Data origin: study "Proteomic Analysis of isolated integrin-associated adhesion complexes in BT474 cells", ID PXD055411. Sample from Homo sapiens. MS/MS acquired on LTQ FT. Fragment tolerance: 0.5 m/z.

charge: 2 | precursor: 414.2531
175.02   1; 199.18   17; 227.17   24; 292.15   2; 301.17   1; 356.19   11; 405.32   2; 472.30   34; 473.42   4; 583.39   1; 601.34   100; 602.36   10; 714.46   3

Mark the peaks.
175.02 y1 +R, 472.30 y4 +IAL, 601.34 y5 +E, 714.46 y6 +P(ox), 227.17 b2 +LP(ox), 356.19 b3 +E, 583.39 y5-H2O, 292.15 y5-H2O++, 199.18 a2, 473.42 y4 M+1, 602.36 y5 M+1

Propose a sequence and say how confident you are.
LP(ox)EIALR
Confidence in the match: 0.85
Runners-up: ILTPEVR (prob. 0.10)

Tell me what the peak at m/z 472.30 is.
The peak at m/z 472.30 belongs to y4, i.e. the last 4 residues (IALR), charge 1+.

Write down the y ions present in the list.
y1, y4, y5 and y6.